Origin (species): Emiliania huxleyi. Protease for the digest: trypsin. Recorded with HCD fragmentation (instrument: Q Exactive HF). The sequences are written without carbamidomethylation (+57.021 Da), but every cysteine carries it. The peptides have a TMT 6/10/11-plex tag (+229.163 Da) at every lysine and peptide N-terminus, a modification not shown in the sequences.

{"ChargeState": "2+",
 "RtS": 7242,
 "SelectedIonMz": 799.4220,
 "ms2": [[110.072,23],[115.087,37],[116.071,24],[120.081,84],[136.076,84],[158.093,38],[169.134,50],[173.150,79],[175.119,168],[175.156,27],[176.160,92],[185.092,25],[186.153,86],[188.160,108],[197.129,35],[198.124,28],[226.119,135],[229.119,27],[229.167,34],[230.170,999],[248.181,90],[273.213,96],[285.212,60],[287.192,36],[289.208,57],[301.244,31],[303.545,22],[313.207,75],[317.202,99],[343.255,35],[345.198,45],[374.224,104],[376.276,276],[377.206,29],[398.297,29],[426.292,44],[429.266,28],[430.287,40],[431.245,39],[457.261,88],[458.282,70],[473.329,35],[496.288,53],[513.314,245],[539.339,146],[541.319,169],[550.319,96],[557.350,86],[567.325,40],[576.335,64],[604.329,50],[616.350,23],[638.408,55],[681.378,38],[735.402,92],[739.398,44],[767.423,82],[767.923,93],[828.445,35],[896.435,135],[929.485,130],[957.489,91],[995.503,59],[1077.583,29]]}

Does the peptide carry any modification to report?
Yes (oxidation on M3).

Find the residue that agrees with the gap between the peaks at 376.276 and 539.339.
The residue mass of tyrosine (Y) is 163.063, which matches the gap of 163.063.

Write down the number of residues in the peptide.
Length: 9 residues.

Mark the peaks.
120.081 -> imm. F; 136.076 -> imm. Y; 230.170 -> whole tag; 289.208 -> a1+; 317.202 -> b1+; 374.224 -> b2+; 376.276 -> y1+; 457.261 -> b3-CH4SO+; 539.339 -> y2+; 604.329 -> b4-CH4SO+; 638.408 -> y3+; 767.423 -> p-CH4SO++; 767.923 -> p-CH4SO++ isotope; 896.435 -> b6-CH4SO+; 995.503 -> b7-CH4SO+; 1077.583 -> y6+

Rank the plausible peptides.
SGM[Oxidation]FYEVYK [99%]

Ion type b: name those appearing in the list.
b1 and b2.